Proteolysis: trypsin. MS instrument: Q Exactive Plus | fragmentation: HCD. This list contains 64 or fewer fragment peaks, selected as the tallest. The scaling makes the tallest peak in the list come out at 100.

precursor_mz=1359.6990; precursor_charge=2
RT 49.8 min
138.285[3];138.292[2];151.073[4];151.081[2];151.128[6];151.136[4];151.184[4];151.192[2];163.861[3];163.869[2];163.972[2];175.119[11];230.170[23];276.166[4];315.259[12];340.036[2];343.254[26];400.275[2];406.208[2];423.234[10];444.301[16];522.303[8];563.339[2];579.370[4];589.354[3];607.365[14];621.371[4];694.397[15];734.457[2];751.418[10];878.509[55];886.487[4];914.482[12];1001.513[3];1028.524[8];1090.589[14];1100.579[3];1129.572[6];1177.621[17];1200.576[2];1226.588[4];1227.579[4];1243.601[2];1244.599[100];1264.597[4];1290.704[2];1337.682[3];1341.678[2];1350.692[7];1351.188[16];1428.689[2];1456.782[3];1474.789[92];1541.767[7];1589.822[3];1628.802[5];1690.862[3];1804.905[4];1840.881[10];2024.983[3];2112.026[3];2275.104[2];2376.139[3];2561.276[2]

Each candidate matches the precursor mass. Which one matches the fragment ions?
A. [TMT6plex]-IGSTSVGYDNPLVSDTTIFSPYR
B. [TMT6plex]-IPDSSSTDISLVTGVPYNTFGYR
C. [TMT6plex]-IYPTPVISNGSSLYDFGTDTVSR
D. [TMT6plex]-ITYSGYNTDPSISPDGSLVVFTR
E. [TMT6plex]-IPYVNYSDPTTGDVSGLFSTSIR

D; [TMT6plex]-ITYSGYNTDPSISPDGSLVVFTR. Number of matched b and y ions: 4 for A, 3 for B, 3 for C, 31 for D and 3 for E.

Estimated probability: 0.99
What each peak is: y1 +R = 175.119, y2 +T = 276.166, y3 +F = 423.234, y4 +V = 522.303, y5 +V = 621.371, y6 +L = 734.457, y8 +GS = 878.509, y10 +PD = 1090.589, y11 +S = 1177.621, y12 +I = 1290.704, y14 +PS = 1474.789, y15 +D = 1589.822, y16 +T = 1690.862, y17 +N = 1804.905, y19 +GY = 2024.983, y20 +S = 2112.026, y21 +Y = 2275.104, y22 +T = 2376.139, b1 +[TMT6plex]-I = 343.254, b2 +T = 444.301, b3 +Y = 607.365, b4 +S = 694.397, b5 +G = 751.418, b6 +Y = 914.482, b7 +N = 1028.524, b8 +T = 1129.572, b9 +D = 1244.599, b11 +PS = 1428.689, b12 +I = 1541.767, b13 +S = 1628.802, b15 +PD = 1840.881, y3-NH3 = 406.208, y14-H2O = 1456.782, b3-H2O = 589.354, b9-H2O = 1226.588, b9-NH3 = 1227.579, a1 = 315.259, a3 = 579.370, a6 = 886.487, precursor-H2O++ = 1350.692, precursor-NH3++ = 1351.188, tag ion = 230.170